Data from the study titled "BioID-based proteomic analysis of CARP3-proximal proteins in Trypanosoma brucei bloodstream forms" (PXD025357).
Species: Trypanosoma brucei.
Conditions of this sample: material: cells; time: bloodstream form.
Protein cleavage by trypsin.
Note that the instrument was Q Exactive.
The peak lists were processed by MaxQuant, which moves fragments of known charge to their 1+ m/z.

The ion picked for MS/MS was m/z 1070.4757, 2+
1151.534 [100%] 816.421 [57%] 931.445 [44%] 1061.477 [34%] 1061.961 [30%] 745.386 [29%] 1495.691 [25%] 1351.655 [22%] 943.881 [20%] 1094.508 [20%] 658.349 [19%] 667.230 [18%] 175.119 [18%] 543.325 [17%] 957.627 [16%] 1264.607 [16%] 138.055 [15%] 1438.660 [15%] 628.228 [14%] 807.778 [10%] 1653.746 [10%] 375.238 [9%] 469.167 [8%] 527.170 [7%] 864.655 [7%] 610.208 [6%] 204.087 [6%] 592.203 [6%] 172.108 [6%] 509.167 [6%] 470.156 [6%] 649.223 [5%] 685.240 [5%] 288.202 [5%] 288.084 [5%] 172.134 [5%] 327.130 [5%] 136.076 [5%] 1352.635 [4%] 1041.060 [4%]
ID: QAGDDGTGSSLGYDASS(+27.99)PASLR
Confidence in the match: fairly high, 85%
Modifications: formylation on S17 | Formula: C86H134N26O38 | Theoretical neutral mass: 2138.9352 Da | Share of listed intensity explained: 79% | Bond coverage: 15 of 21 | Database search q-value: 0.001 | Residues whose order the peaks leave open: Q1-D5, G6-T7, P18-A19
Annotated peaks: 136.076 immonium Y, 172.108 a2, 175.119 y1, 288.084 internal GDD, 288.202 y2, 375.238 y3, 469.167 b5-H2O, 470.156 b5-NH3, 527.170 b6-NH3, 543.325 y5, 628.228 b7-NH3, 658.349 y6, 685.240 b8-NH3, 745.386 y7, 816.421 y8, 931.445 y9, 1061.477 prec-H2O++, 1061.961 prec-NH3++, 1094.508 y10, 1151.534 y11, 1264.607 y12, 1351.655 y13, 1438.660 y14, 1495.691 y15, 1653.746 y17